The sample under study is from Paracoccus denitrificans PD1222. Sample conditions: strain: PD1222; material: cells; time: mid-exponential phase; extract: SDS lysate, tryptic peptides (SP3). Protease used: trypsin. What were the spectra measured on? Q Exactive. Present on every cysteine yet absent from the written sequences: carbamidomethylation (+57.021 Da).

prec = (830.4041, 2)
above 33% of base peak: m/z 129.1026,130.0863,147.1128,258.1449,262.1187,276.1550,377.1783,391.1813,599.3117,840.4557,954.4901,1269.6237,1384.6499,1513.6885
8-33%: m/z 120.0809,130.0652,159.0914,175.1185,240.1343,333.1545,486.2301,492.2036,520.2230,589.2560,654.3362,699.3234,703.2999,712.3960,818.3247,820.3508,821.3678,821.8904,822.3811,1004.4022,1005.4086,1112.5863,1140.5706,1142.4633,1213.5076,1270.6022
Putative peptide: RAEEILQNWEDEK [secure, 99%]
Calculated monoisotopic mass: 1658.7900 Da; From protein: Glutamate synthase [NADPH] large chain (Pden_0488, A1AZA6); Organism: Paracoccus denitrificans; Order not shown by the fragments: R1-E4
Matched peaks:
y1-H2O	129.1026
y1-NH3	130.0863
y1	147.1128
immonium W	159.0914
y2-H2O	258.1449
y2	276.1550
y3	391.1813
b4	486.2301
y4	520.2230
b5	599.3117
b6	712.3960
y6	820.3508
precursor-NH3++	821.8904
b7	840.4557
b8	954.4901
a9	1112.5863
b9	1140.5706
b10	1269.6237
b11	1384.6499
b12	1513.6885